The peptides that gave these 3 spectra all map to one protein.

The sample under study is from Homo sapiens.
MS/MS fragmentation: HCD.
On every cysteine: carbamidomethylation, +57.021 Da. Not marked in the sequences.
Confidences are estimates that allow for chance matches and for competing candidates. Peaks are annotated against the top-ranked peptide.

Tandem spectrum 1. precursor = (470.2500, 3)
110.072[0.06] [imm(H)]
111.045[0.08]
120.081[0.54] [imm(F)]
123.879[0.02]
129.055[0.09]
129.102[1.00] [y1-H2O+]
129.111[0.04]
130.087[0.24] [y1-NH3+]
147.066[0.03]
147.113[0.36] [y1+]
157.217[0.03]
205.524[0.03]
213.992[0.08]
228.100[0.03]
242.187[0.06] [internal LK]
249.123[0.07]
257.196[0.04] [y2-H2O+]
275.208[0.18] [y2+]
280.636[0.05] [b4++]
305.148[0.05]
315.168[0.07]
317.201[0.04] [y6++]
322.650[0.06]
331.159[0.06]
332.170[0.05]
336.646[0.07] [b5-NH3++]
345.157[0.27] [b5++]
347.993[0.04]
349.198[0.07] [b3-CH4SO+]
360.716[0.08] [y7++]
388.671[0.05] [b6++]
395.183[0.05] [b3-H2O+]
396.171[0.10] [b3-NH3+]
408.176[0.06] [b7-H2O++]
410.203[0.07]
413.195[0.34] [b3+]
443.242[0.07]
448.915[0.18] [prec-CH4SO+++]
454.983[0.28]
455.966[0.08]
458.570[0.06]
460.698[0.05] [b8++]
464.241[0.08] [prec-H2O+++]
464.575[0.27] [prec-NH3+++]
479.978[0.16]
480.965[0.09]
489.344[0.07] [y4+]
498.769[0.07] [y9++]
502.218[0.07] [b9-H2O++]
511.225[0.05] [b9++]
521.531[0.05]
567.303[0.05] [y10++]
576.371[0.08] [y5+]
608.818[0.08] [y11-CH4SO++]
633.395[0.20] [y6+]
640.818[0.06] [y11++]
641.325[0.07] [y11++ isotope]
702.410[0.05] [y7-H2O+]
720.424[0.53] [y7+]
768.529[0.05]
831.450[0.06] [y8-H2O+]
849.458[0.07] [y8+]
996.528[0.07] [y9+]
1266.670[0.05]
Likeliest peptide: KM(ox)HFESGSTLKK
Conf.: fairly confident

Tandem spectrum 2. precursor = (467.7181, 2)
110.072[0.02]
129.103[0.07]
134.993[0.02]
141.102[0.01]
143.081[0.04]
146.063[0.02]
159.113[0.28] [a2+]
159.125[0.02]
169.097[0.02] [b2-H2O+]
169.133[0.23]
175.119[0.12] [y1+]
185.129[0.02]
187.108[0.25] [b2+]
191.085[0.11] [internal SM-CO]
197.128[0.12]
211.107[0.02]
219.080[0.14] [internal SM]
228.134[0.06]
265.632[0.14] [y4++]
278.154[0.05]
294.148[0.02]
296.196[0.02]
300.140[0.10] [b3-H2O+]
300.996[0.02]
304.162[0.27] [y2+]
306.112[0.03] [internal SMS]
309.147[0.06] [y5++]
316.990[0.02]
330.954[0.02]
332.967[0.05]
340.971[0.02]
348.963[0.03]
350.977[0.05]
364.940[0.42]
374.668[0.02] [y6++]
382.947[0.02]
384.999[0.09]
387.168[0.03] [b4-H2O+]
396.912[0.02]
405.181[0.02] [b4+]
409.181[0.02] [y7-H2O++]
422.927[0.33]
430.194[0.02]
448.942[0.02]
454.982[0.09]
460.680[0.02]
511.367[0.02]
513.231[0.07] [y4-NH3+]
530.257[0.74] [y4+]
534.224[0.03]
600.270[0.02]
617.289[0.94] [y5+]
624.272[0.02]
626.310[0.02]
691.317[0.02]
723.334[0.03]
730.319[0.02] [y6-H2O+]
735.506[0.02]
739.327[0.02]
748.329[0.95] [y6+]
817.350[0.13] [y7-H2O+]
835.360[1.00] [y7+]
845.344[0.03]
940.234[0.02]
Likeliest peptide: VSMSPEER
Conf.: confident

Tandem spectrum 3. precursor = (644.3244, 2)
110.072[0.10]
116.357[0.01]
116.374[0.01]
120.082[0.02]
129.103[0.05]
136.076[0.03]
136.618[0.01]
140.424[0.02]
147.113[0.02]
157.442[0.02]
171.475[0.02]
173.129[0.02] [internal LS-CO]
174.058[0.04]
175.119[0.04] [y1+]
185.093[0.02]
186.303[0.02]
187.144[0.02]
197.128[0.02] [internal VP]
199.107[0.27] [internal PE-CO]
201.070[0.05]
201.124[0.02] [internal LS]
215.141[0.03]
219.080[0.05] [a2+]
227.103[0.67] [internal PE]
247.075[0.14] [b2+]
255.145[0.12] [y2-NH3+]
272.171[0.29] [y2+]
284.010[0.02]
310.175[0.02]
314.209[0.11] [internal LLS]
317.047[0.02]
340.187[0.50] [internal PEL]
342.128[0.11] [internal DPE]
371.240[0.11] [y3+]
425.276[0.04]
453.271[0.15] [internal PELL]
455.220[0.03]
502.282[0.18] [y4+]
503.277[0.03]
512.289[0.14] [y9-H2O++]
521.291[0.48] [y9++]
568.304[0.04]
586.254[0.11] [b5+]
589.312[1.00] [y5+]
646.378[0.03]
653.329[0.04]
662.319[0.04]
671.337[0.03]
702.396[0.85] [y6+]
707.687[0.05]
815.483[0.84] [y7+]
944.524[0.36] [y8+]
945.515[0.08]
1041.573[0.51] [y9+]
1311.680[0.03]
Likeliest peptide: MDPELLSMVPR
Conf.: confident

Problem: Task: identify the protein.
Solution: Ubiquitin carboxyl-terminal hydrolase isozyme L3 (UCHL3, P15374).

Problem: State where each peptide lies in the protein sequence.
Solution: MDPELLSMVPR (37-47), KMHFESGSTLKK (110-121), VSMSPEER (127-134).

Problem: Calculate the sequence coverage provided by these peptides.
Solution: The sequence coverage is 31 of 230 residues, equal to 13%.